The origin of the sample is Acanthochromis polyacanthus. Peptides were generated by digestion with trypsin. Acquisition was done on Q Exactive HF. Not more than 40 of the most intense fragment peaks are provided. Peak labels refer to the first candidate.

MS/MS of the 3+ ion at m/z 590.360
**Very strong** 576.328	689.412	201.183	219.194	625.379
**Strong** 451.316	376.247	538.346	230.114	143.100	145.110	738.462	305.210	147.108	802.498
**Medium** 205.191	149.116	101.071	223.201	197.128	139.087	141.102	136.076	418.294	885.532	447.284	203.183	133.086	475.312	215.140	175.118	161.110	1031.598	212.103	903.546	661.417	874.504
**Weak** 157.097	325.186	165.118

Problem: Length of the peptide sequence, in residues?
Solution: Residues: 11.

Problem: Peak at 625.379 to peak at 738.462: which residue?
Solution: Between the peaks lies a gap of 113.083, matching leucine or isoleucine (L/I), for which the residue mass is 113.084.

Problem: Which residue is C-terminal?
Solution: Lysine, symbol K.

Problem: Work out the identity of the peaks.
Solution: {"immonium Q": 101.071, "int LT-H2O": 197.128, "int TQ-H2O": 212.103, "int LT": 215.140, "int TQ": 230.114, "whole tag": 305.210, "b1": 376.247, "b2": 447.284, "y1": 451.316, "y2": 538.346, "b3": 576.328, "y3": 625.379, "a4": 661.417, "b4": 689.412, "y4": 738.462, "b5": 802.498, "b6-H2O": 885.532, "b6": 903.546, "b7": 1031.598}

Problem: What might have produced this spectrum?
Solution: (+304.21)-AAEILTQLSSK(+304.21), very high, 99%

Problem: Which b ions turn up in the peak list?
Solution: b1, b2, b3, b4, b5, b6 and b7.

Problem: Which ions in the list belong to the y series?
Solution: y1, y2, y3 and y4.

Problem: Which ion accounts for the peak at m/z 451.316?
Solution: Ion: y1. m/z: 451.316. Corresponds to the last residue (K), charge 1+.

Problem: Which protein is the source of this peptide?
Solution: SH3 domain containing GRB2 like 2a, endophilin A1 (A0A3Q1FXW0), residues 229 to 239; the same sequence is also encoded elsewhere (other genes: 6).